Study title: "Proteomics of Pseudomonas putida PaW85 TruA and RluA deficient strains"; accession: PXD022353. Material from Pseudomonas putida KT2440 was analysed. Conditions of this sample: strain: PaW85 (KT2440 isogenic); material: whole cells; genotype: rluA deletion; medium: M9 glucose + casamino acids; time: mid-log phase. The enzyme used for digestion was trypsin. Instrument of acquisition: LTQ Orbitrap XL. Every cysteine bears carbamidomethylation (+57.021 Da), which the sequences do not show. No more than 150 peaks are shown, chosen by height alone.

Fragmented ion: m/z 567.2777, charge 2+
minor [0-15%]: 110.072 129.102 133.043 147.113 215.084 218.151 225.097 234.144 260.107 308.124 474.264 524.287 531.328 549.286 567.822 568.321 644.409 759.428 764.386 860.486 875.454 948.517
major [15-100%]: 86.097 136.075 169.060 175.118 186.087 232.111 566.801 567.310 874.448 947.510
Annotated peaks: 147.113 [y1 +K]; 218.151 [y2 +A]; 759.428 [y7]; 874.448 [y8 +D]; 260.107 [b2 +CV]; 129.102 [y1-H2O]; 133.043 [a1]; 232.111 [a2]; 86.097 [L/I immonium]; 875.454 [y8 iso1]
First choice: CVDEAELVAK (fairly high)
Formula: C47H80N12O18S; Theoretical neutral mass: 1132.5434 Da; Error: -2.3 ppm; Explained intensity: 35%; Bonds covered: 4 of 9; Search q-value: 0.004; From protein: Bifunctional protein HldE (hldE, Q88D93); Location: 205-214; Organism: Pseudomonas putida; Observed mass: 1132.541 Da